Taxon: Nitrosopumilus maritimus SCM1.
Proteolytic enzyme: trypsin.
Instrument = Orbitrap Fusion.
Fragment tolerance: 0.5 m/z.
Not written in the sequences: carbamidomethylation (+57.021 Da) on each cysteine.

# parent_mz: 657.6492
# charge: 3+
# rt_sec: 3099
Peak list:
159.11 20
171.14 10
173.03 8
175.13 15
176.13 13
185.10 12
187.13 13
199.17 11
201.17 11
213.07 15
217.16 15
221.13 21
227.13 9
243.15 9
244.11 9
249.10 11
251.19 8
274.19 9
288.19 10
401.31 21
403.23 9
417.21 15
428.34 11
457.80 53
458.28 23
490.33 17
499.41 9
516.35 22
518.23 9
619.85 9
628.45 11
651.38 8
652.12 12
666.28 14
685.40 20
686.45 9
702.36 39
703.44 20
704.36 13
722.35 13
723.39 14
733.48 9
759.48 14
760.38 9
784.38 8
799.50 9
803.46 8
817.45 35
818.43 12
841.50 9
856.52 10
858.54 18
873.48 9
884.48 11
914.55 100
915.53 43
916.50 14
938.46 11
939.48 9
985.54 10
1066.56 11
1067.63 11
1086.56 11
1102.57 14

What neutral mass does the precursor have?
Multiplying (m/z − 1.00728) by 3 gives a neutral mass of 1969.926 Da.

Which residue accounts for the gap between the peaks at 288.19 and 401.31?
Subtraction gives 113.12, which matches the residue mass of leucine or isoleucine (L/I) (113.08).

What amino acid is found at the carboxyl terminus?
Arginine (R).

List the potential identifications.
FTGPFDGFSTPDWDLIR 0.99

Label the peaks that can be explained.
imm. W (159.11), y1 (175.13), y3^2 (201.17), a2 (221.13), b2 (249.10), y2 (288.19), y3 (401.31), b4 (403.23), y7^2 (457.80), y4 (516.35), y5-NH3 (685.40), y5-NH3 M+1 (686.45), y5 (702.36), y5 M+1 (703.44), b7 (722.35), y6 (817.45), y6 M+1 (818.43), y7 (914.55), y7 M+1 (915.53), b9-H2O (938.46), b9-H2O M+1 (939.48), y9 (1102.57)

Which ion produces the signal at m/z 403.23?
The peak at m/z 403.23 belongs to b4, i.e. the first 4 residues (FTGP), charge 1+.

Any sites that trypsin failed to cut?
Missed cleavages: none.